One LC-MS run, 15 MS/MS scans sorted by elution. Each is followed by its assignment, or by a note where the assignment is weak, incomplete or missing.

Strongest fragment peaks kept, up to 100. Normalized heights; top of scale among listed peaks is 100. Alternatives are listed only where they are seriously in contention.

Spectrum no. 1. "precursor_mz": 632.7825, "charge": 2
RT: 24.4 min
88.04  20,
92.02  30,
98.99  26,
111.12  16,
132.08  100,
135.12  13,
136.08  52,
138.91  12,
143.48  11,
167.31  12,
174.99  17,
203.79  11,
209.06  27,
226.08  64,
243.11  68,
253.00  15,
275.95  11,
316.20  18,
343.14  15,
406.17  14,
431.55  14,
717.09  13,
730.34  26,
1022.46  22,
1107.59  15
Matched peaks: 135.12 y1-H2O, 136.08 imm. Y, 226.08 b2-NH3, 243.11 b2, 316.20 y2, 406.17 b3, 730.34 y6, 1022.46 y8
Interpretation: NQYEGENNYK(+6) (prob. 80%)

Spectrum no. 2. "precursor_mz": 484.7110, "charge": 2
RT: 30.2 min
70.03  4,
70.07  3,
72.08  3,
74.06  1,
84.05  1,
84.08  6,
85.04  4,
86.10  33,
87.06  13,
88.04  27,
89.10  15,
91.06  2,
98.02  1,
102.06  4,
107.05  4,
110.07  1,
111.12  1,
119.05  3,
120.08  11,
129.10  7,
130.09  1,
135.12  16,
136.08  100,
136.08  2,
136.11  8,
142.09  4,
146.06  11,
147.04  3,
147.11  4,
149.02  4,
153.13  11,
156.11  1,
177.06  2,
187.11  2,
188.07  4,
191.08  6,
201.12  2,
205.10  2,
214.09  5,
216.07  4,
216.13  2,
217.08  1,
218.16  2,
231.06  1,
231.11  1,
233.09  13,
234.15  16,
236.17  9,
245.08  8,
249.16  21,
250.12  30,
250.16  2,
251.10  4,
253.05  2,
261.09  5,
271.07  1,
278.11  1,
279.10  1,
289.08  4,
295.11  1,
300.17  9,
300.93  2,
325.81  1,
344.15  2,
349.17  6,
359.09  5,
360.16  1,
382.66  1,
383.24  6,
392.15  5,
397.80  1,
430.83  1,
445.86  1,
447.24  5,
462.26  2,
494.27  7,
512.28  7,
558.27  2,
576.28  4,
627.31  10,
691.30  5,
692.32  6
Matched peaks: 84.05 imm. E-H2O, 87.06 a1, 88.04 imm. D, 102.06 imm. E, 120.08 imm. F, 135.12 y1-H2O, 136.08 imm. Y, 136.11 y1-NH3, 153.13 y1, 236.17 y2-CH4SO, 250.12 a2, 261.09 b2-NH3, 278.11 b2, 300.17 y2, 383.24 y3-CH4SO, 392.15 DEF internal, 447.24 y3, 512.28 y4-CH4SO, 558.27 y4-H2O, 576.28 y4, 627.31 y5-CH4SO, 691.30 y5
Interpretation: NYDEFM(ox)K(+6) (prob. 80%)

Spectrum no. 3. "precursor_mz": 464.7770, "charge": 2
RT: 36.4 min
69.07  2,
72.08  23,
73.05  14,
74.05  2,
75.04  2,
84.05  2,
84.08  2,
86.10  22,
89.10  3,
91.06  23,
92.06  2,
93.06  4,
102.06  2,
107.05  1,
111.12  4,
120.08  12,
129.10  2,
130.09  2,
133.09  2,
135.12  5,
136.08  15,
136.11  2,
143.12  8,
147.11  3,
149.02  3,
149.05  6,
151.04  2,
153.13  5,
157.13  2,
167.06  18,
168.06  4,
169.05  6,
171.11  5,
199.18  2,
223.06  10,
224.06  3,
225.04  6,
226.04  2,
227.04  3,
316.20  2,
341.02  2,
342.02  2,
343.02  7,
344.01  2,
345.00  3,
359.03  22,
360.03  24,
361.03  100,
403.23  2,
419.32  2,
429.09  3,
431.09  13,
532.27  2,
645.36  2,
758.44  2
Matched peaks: 72.08 imm. V, 84.05 imm. E-H2O, 86.10 imm. L/I, 102.06 imm. E, 135.12 y1-H2O, 136.08 imm. Y, 136.11 y1-NH3, 143.12 a2, 153.13 y1, 171.11 b2, 316.20 y2, 403.23 y3, 532.27 y4, 645.36 y5, 758.44 y6
Interpretation: VAIIESYK(+6) (prob. 95%)
Share of listed intensity explained: 23% | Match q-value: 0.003 | Taxon: Mus musculus | Residues whose order the peaks leave open: V1-A2

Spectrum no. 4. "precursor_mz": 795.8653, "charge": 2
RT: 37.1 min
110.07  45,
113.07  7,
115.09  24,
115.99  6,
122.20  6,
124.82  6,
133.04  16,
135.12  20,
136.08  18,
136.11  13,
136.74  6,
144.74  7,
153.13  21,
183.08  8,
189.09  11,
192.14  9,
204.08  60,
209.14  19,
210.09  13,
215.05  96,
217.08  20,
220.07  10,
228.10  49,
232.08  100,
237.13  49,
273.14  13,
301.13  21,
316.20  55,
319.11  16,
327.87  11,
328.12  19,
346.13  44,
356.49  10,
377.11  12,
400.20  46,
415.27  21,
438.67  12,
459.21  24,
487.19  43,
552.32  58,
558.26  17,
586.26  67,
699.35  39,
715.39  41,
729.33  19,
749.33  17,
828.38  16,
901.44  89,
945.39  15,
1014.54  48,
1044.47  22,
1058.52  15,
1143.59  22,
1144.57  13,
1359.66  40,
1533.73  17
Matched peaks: 110.07 imm. H, 133.04 imm. C(cam), 135.12 y1-H2O, 136.08 imm. Y, 136.11 y1-NH3, 153.13 y1, 189.09 SE-CO internal, 204.08 a2, 209.14 HV-CO internal, 217.08 SE internal, 232.08 b2, 237.13 HV internal, 273.14 YH-CO internal, 301.13 YH internal, 316.20 y2, 319.11 b3, 328.12 SEE-H2O internal, 346.13 SEE internal, 377.11 C(cam)SE internal, 400.20 YHV internal, 415.27 y3, 487.19 GEYH internal, 552.32 y4, 715.39 y5, 1014.54 y8, 1143.59 y9, 1359.66 y11
Interpretation: AC(cam)SEELGEYHVYK(+6) (prob. 99%)
Share of listed intensity explained: 58% | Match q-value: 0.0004 | Taxon: Mus musculus | Residues whose order the peaks leave open: A1-C2, L6-E8

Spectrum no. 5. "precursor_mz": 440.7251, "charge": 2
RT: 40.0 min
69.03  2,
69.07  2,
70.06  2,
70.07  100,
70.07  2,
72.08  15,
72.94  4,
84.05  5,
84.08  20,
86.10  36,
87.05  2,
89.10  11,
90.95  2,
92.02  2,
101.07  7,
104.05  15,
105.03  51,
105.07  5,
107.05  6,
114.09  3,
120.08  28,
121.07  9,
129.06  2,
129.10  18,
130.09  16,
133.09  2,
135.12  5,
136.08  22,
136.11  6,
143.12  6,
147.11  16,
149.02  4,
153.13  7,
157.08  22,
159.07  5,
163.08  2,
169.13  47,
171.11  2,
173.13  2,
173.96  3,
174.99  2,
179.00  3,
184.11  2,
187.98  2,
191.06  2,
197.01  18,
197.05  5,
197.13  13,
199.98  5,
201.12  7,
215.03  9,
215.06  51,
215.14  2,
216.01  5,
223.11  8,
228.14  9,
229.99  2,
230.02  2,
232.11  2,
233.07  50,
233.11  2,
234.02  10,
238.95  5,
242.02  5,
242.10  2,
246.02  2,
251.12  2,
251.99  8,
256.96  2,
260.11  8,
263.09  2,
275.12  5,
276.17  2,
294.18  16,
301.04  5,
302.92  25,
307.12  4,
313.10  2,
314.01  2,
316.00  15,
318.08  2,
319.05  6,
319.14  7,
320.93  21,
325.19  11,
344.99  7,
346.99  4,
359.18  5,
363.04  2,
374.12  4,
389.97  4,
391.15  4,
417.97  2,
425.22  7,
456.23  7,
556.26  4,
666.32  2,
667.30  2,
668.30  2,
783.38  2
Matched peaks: 70.07 imm. P, 72.08 imm. V, 84.05 imm. Q-NH3, 84.08 imm. K-NH3, 101.07 imm. Q, 104.05 imm. M, 120.08 imm. F, 129.10 y1-H2O, 130.09 y1-NH3, 147.11 y1, 169.13 a2, 197.13 b2, 276.17 y2-H2O, 294.18 y2, 325.19 b3, 359.18 VQM internal, 391.15 QMM internal, 425.22 y3, 456.23 b4, 556.26 y4, 667.30 y5-NH3, 783.38 y6
Interpretation: PVQMMFK (prob. 90%)
Share of listed intensity explained: 38% | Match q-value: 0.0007 | Residues whose order the peaks leave open: none

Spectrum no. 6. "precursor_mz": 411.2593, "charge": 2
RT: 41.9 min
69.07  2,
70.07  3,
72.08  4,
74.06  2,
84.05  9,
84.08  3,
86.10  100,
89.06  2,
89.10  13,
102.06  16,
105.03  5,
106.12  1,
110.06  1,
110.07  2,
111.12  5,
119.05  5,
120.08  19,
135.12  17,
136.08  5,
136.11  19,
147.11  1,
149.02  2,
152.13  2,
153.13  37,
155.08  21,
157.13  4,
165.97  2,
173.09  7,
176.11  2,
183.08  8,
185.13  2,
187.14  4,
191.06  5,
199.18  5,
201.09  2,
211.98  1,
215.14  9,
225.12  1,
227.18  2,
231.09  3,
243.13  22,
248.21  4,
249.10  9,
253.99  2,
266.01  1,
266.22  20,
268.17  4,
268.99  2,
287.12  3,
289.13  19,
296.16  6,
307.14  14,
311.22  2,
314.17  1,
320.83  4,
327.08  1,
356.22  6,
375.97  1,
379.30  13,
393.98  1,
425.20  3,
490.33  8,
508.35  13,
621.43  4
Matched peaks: 84.05 imm. E-H2O, 86.10 imm. L/I, 102.06 a1, 135.12 y1-H2O, 136.11 y1-NH3, 153.13 y1, 157.13 AL-CO internal, 173.09 a2, 183.08 b2-H2O, 185.13 AL internal, 199.18 LL-CO internal, 201.09 b2, 215.14 LE-CO internal, 225.12 LE-H2O internal, 227.18 LL internal, 243.13 LE internal, 248.21 y2-H2O, 266.22 y2, 296.16 b3-H2O, 311.22 y5++, 314.17 b3, 356.22 LEL internal, 379.30 y3, 425.20 b4-H2O, 490.33 y4-H2O, 508.35 y4, 621.43 y5
Interpretation: EALELLK(+6) (prob. 65%); EALELIK(+6) (prob. 30%)

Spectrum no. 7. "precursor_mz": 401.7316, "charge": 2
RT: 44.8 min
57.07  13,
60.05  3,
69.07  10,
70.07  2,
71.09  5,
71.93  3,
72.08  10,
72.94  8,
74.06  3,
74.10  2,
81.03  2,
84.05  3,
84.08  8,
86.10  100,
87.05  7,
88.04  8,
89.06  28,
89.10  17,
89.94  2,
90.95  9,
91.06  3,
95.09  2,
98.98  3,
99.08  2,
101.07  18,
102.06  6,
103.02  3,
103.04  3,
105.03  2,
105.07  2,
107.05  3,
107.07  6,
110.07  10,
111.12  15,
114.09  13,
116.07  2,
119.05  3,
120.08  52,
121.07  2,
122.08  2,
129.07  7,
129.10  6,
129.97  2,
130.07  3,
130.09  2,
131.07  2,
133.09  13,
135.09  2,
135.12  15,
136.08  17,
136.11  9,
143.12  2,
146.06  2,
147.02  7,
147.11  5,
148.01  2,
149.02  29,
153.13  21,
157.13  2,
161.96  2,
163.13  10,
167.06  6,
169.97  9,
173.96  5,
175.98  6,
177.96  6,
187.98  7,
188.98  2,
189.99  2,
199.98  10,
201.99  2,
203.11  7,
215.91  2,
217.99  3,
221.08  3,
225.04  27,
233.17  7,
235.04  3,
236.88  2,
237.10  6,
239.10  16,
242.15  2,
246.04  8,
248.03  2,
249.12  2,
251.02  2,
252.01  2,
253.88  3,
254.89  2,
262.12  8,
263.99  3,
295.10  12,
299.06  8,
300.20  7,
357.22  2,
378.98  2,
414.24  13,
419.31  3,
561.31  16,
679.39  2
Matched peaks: 86.10 imm. L/I, 101.07 a2, 120.08 imm. F, 129.07 b2, 135.12 y1-H2O, 136.11 y1-NH3, 153.13 y1, 242.15 b3, 262.12 FGG internal, 300.20 y2, 357.22 y3, 414.24 y4, 561.31 y5
Interpretation: GAIFGGFK(+6) (prob. 80%)

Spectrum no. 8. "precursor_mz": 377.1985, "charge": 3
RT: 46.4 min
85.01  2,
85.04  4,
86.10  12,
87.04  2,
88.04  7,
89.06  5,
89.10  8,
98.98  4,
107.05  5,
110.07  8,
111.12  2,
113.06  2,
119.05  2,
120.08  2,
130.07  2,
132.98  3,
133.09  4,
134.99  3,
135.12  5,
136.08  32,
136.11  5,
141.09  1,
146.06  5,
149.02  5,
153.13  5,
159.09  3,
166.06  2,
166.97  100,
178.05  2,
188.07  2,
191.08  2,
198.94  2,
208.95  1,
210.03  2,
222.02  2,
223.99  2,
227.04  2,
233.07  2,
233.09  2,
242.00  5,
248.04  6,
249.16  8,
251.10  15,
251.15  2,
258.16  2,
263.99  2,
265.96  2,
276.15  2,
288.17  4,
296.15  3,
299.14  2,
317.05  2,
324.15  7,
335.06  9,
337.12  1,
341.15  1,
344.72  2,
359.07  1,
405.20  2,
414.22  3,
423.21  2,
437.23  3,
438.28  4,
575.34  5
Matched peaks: 86.10 imm. L/I, 88.04 a1, 110.07 imm. H, 135.12 y1-H2O, 136.08 imm. Y, 136.11 y1-NH3, 153.13 y1, 159.09 imm. W, 251.10 a2, 288.17 y4++, 344.72 y5++, 414.22 YIH internal, 423.21 HWV internal, 437.23 IHW internal, 438.28 y3, 575.34 y4
Interpretation: DYYIHWVK(+6) (prob. 25%); DYYLHWVK(+6) (prob. 25%)

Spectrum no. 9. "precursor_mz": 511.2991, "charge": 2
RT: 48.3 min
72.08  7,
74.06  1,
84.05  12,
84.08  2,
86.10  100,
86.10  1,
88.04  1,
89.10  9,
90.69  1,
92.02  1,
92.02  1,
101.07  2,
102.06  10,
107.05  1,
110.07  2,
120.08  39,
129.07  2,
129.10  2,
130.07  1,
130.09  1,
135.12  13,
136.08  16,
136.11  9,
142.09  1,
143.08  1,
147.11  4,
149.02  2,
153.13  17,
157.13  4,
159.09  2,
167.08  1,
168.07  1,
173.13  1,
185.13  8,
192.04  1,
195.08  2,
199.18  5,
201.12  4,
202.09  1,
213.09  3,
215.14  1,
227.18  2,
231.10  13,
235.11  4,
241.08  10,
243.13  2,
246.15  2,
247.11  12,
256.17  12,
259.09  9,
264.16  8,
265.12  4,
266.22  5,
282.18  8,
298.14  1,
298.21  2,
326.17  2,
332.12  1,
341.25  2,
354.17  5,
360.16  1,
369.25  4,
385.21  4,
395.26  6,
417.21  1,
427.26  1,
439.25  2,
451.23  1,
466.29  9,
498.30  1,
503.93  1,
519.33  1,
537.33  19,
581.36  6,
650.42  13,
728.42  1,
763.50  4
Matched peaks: 84.05 imm. E-H2O, 86.10 imm. L/I, 102.06 a1, 135.12 y1-H2O, 136.11 y1-NH3, 143.08 AA internal, 153.13 y1, 157.13 LA-CO internal, 185.13 LA internal, 199.18 IL-CO internal, 215.14 EI-CO internal, 227.18 IL internal, 231.10 a2, 241.08 b2-H2O, 243.13 EI internal, 256.17 LAA internal, 259.09 b2, 264.16 y2-H2O, 282.18 y2, 298.21 ILA internal, 354.17 b3-H2O, 369.25 ILAA internal, 385.21 AALE internal, 395.26 y3, 427.26 EILA internal, 537.33 y5, 650.42 y6, 763.50 y7
Interpretation: EEILAALEK(+6) (prob. 99%)
Share of listed intensity explained: 63% | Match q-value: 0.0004 | Taxon: Mus musculus | Residues whose order the peaks leave open: none

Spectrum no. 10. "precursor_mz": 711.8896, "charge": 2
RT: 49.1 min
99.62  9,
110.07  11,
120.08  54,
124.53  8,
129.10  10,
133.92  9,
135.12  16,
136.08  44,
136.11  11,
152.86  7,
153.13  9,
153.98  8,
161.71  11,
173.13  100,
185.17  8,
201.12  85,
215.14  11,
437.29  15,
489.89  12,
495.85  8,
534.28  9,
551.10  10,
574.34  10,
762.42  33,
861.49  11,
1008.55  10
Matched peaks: 110.07 imm. H, 120.08 imm. F, 135.12 y1-H2O, 136.11 y1-NH3, 153.13 y1, 173.13 a2, 201.12 b2, 437.29 y4, 574.34 y5, 762.42 b7, 861.49 y8, 1008.55 y9
Interpretation: SIVDFVTSHGNIK(+6) (prob. 99%)
Share of listed intensity explained: 69% | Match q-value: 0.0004 | Taxon: Mus musculus | Residues whose order the peaks leave open: S1-I2, V3-D4, V6-T7, G10-I12

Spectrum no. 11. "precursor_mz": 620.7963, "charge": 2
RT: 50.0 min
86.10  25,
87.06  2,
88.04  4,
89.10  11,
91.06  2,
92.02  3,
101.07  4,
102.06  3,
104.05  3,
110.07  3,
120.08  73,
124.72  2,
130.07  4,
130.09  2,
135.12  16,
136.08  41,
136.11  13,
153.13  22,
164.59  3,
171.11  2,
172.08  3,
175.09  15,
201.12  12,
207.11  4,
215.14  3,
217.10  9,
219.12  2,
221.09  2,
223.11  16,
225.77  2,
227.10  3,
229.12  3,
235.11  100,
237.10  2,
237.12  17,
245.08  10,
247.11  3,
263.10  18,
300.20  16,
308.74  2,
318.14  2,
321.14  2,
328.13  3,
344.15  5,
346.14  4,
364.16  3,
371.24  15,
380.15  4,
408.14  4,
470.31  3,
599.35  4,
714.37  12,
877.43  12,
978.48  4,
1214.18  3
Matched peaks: 88.04 a1, 102.06 imm. E, 120.08 imm. F, 135.12 y1-H2O, 136.08 imm. Y, 136.11 y1-NH3, 153.13 y1, 171.11 VA internal, 201.12 EV-CO internal, 229.12 EV internal, 235.11 a2, 245.08 DE internal, 263.10 b2, 300.20 y2, 344.15 DEV internal, 346.14 b3-H2O, 364.16 b3, 371.24 y3, 380.15 TYD internal, 408.14 YDE internal, 470.31 y4, 599.35 y5, 714.37 y6, 877.43 y7, 978.48 y8
Interpretation: DFTYDEVAFK(+6) (prob. 99%)
Share of listed intensity explained: 72% | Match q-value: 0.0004 | Taxon: Mus musculus | Residues whose order the peaks leave open: D1-F2

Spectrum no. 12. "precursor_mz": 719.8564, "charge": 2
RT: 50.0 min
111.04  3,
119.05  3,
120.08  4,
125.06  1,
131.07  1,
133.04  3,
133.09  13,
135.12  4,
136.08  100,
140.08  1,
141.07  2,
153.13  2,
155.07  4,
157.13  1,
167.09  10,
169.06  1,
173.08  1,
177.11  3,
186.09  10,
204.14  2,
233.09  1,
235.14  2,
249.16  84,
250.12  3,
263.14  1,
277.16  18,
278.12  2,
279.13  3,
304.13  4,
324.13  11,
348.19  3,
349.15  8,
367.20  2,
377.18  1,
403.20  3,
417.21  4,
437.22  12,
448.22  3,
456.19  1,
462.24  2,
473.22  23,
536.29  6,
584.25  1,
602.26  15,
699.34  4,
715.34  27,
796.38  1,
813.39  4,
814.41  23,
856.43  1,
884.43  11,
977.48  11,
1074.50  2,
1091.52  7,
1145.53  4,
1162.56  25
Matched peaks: 136.08 imm. Y, 186.09 AN internal, 235.14 YV-CO internal, 249.16 a2, 250.12 NY-CO internal, 263.14 YV internal, 277.16 b2, 278.12 NY internal, 279.13 y2, 324.13 EH(cam) internal, 348.19 b3, 349.15 ANY internal, 377.18 NYV internal, 437.22 LEH(cam) internal, 448.22 ANYV internal, 462.24 b4, 473.22 y3, 536.29 VLEH(cam) internal, 584.25 y4-H2O, 602.26 y4, 715.34 y5, 814.41 y6, 977.48 y7, 1074.50 y8-NH3, 1091.52 y8, 1145.53 y9-NH3, 1162.56 y9
Interpretation: YIANYVLEH(cam)PY (prob. 75%)

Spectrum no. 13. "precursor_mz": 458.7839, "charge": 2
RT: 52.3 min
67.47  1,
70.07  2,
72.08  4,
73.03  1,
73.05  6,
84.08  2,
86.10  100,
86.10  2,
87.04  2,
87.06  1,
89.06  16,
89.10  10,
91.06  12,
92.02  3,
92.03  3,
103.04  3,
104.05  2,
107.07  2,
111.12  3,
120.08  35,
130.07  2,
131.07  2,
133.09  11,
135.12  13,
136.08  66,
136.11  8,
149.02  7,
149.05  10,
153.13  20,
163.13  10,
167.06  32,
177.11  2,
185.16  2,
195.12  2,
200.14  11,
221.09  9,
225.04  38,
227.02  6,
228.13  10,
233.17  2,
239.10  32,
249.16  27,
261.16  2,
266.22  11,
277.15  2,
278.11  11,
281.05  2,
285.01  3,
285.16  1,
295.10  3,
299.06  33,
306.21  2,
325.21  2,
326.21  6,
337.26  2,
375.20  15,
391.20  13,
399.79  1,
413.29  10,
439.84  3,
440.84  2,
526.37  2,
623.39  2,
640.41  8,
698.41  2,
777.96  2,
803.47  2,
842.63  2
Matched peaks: 86.10 imm. L/I, 87.06 imm. N, 120.08 imm. F, 135.12 y1-H2O, 136.08 imm. Y, 136.11 y1-NH3, 153.13 y1, 200.14 NL-CO internal, 228.13 NL internal, 233.17 LF-CO internal, 249.16 a2, 261.16 LF internal, 266.22 y2, 277.15 b2, 278.11 YN internal, 375.20 NLF internal, 391.20 b3, 413.29 y3, 526.37 y4, 623.39 y5-NH3, 640.41 y5, 803.47 y6
Interpretation: LYNLFLK(+6) (prob. 90%)
Share of listed intensity explained: 55% | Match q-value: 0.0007 | Taxon: Mus musculus | Residues whose order the peaks leave open: none

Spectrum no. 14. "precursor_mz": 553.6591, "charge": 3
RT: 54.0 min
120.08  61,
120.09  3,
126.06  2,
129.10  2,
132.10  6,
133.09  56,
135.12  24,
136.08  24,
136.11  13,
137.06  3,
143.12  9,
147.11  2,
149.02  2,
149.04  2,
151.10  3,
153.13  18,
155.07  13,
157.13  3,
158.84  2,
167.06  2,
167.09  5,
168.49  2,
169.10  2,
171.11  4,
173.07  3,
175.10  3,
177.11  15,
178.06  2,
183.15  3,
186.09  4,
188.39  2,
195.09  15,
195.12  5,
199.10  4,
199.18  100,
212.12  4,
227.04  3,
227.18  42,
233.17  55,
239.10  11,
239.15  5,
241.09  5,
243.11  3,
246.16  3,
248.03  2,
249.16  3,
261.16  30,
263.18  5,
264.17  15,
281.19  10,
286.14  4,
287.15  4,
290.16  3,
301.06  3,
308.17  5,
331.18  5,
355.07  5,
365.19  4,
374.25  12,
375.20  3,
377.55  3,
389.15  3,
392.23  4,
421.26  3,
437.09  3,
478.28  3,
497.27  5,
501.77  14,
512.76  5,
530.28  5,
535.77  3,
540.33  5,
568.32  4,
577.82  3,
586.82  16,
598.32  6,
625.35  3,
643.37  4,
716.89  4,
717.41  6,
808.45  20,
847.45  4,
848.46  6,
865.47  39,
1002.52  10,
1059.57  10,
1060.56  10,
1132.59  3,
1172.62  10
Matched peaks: 120.08 imm. F, 135.12 y1-H2O, 136.11 y1-NH3, 143.12 LG-CO internal, 153.13 y1, 167.09 GH-CO internal, 171.11 LG internal, 195.09 GH internal, 199.18 a2, 227.18 b2, 233.17 LF-CO internal, 261.16 LF internal, 263.18 y2-H2O, 264.17 y2-NH3, 281.19 y2, 308.17 LGH internal, 365.19 LGHG internal, 374.25 b3, 392.23 y3-H2O, 421.26 ILGH internal, 497.27 y4, 501.77 y9++, 530.28 y10++, 577.82 y11-H2O++, 586.82 y11++, 598.32 y5, 643.37 y12++, 716.89 y13++, 808.45 y7, 847.45 y8-H2O, 865.47 y8, 1002.52 y9, 1059.57 y10, 1060.56 y10 13C, 1172.62 y11
Interpretation: LLFILGHGPLTSEQK(+6) (prob. 99%)
Share of listed intensity explained: 68% | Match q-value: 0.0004 | Taxon: Mus musculus | Residues whose order the peaks leave open: P9-L10, S12-E13

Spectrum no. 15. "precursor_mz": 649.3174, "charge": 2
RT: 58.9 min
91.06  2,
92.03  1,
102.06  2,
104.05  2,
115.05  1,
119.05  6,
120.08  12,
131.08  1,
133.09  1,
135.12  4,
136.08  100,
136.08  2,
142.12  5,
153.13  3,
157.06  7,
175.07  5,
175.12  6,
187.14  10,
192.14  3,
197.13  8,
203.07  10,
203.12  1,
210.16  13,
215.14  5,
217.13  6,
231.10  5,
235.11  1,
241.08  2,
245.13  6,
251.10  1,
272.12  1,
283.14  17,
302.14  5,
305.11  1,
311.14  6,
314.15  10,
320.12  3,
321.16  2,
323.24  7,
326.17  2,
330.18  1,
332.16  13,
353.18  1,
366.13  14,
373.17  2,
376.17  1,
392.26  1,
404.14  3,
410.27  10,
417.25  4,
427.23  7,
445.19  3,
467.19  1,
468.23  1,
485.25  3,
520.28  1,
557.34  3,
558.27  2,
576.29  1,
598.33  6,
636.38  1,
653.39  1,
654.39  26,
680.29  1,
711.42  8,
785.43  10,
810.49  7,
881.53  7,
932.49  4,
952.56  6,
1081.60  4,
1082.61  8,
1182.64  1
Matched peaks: 104.05 imm. M, 120.08 imm. F, 135.12 y1-H2O, 136.08 imm. Y, 153.13 y1, 175.07 a2, 192.14 y2-H2O, 203.07 b2, 210.16 y2, 217.13 PF-CO internal, 235.11 FS internal, 245.13 PF internal, 283.14 YF-CO internal, 311.14 YF internal, 314.15 PFS-H2O internal, 323.24 y3, 332.16 PFS internal, 366.13 b3, 376.17 FMP internal, 392.26 y4-H2O, 410.27 y4, 557.34 y5, 636.38 y6-H2O, 654.39 y6, 785.43 y7
Interpretation: SDYFMPFSIGK(+6) (prob. 99%)
Share of listed intensity explained: 63% | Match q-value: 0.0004 | Taxon: Mus musculus | Residues whose order the peaks leave open: S1-D2

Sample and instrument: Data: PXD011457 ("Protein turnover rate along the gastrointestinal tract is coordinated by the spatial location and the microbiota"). Derived from Mus musculus. Proteins were digested with trypsin. Fragmentation by HCD.